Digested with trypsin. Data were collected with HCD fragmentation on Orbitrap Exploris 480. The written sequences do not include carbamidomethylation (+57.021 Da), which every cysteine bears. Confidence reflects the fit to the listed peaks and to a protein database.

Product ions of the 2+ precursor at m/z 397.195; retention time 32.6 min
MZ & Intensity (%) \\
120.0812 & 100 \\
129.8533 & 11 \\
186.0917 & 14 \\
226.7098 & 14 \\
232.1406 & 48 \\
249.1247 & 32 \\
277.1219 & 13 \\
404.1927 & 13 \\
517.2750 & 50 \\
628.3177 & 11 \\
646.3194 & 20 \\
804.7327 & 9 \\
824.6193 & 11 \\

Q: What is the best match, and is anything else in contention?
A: FELGDGR
Assignment confidence: firm
Not ruled out: none in contention

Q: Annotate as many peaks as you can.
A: 120.0812 is immonium F; 232.1406 is y2; 249.1247 is a2; 277.1219 is b2; 404.1927 is y4; 517.2750 is y5; 628.3177 is y6-18; 646.3194 is y6

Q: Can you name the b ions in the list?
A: b2.

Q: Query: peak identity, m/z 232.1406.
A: The peak at m/z 232.1406 is the ion y2, which here means the last 2 residues (GR), charge 1+.

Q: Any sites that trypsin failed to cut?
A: The peptide contains none.